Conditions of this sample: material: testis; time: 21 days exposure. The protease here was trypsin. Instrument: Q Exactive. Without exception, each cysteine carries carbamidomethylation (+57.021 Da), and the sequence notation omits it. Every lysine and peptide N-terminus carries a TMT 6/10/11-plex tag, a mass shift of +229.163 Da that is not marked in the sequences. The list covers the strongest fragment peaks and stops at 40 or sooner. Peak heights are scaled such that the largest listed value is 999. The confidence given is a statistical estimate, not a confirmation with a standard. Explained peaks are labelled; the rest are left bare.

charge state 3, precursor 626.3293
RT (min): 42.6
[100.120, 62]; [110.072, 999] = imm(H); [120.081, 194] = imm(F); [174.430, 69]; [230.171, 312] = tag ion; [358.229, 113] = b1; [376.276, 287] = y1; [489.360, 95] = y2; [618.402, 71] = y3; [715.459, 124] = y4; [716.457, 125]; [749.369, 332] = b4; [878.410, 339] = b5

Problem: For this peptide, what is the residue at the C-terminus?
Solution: Lysine, K.

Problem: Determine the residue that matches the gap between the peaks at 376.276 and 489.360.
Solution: Observed difference: 113.084. Matching residue: leucine or isoleucine (L/I). Residue mass: 113.084.

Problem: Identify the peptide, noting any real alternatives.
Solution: QFEDEFHPELK
Match probability: 99%

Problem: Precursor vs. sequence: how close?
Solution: Against the calculated m/z of 626.3330, the error is -6.0 ppm.

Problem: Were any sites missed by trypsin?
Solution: It has none.